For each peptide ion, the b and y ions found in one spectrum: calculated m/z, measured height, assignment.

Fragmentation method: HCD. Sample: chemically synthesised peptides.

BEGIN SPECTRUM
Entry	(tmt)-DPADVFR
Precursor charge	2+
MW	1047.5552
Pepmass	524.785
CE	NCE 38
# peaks
704.373 (1000) y6
628.314 (940) b4
345.197 (850) b1
421.256 (760) y3
175.119 (540) y1
727.382 (240) b5
513.287 (80) b3
322.187 (60) y2
874.451 (50) b6
442.250 (40) b2
536.283 (30) y4
352.690 (20) y6^2
607.320 (20) y5
END SPECTRUM

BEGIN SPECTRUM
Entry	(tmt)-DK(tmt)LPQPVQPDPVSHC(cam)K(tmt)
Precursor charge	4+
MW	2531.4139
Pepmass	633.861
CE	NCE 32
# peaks
478.763 (1000) y6^2
788.959 (780) b10^2
520.829 (710) b5^2
682.919 (670) b8^2
618.889 (450) b7^2
536.306 (420) y2
380.702 (350) y4^2
760.397 (300) y4
337.186 (250) y3^2
408.273 (190) b3^2
673.365 (180) y3
376.276 (140) y1
584.803 (130) y8^2
746.893 (110) y11^2
956.518 (90) y6
1040.651 (90) b5
815.539 (80) b3
569.355 (60) b6^2
859.466 (60) y5
1168.598 (60) y8
887.019 (50) b12^2
345.197 (40) b1
430.237 (40) y5^2
456.800 (40) b4^2
351.731 (30) b2^2
1236.772 (30) b7
1364.830 (30) b8
702.455 (20) b2
837.485 (20) b11^2
930.535 (20) b13^2
666.379 (10) b14^3
698.366 (10) y10^2
719.722 (10) b15^3
1071.545 (10) y7
END SPECTRUM

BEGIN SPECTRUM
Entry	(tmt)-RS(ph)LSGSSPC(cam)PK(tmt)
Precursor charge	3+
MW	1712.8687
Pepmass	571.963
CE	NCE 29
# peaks
473.328 (1000) y2
365.710 (440) y4^2
730.412 (420) y4
621.281 (270) b9^2
492.739 (130) b7^2
376.276 (110) y1
633.359 (110) y3
277.138 (100) b2^2
377.197 (80) b4^2
405.707 (80) b5^2
817.444 (80) y5
409.226 (70) y5^2
449.223 (70) b6^2
961.497 (70) y7
237.168 (60) y2^2
581.310 (50) y9^2
904.476 (40) y6
984.471 (30) b7
333.681 (20) b3^2
1048.529 (20) y8
END SPECTRUM

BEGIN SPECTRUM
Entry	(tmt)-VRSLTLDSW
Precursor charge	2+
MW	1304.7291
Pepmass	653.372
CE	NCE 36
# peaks
507.811 (1000) b7^2
1014.615 (330) b7
205.097 (200) y1
292.129 (150) y2
551.327 (140) b8^2
393.755 (70) b5^2
786.503 (70) b5
1101.646 (60) b8
899.588 (50) b6
329.239 (40) b1
450.297 (40) b6^2
572.372 (20) b3
685.456 (20) b4
485.340 (10) b2
END SPECTRUM

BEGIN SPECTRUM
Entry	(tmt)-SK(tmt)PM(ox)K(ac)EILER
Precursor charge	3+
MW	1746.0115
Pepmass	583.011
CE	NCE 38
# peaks
175.119 (1000) y1
337.734 (490) b2^2
609.352 (430) b6^2
530.330 (250) y4
665.894 (220) b7^2
317.202 (130) b1
786.957 (130) b9^2
722.436 (120) b8^2
829.478 (110) y6
659.372 (100) y5
417.246 (70) y3
674.460 (70) b2
537.287 (60) y8^2
1073.566 (60) y8
304.162 (50) y2
459.778 (50) b4^2
544.831 (50) b5^2
386.260 (30) b3^2
715.916 (30) y9^2
END SPECTRUM

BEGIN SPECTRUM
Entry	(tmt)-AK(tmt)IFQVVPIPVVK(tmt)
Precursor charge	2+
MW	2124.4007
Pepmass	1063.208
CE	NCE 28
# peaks
671.465 (1000) y4
881.602 (1000) y6
1244.813 (660) b7
376.276 (610) y1
475.344 (330) y2
1145.745 (300) b6
980.671 (290) y7
1454.950 (290) b9
727.979 (220) b9^2
622.910 (160) b7^2
771.549 (160) b3
918.618 (160) b4
913.108 (140) y12^2
658.465 (130) b2
1046.676 (130) b5
875.573 (100) b12^2
1354.866 (100) y10
826.039 (80) b11^2
END SPECTRUM

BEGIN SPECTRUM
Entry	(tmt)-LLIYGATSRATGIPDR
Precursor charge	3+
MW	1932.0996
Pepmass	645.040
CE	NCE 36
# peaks
175.119 (1000) y1
880.001 (500) b15^2
343.254 (312) b1
456.338 (250) b2
569.422 (250) b3
717.419 (250) b12^2
773.961 (250) b13^2
795.934 (250) y15^2
729.389 (188) y7
387.199 (125) y3
557.304 (125) y5
658.352 (125) y6
682.849 (125) y13^2
739.392 (125) y14^2
789.507 (125) b5
860.544 (125) b6
602.866 (62) b9^2
732.486 (62) b4
END SPECTRUM

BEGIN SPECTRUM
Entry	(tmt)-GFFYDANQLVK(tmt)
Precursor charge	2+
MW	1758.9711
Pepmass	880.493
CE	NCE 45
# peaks
859.419 (1000) b5
434.260 (770) b2
287.192 (730) b1
581.328 (570) b3
376.276 (550) y1
475.344 (250) y2
1044.499 (240) b7
744.392 (200) b4
930.456 (170) b6
588.428 (110) y3
1172.557 (100) b8
830.530 (30) y5
901.567 (30) y6
END SPECTRUM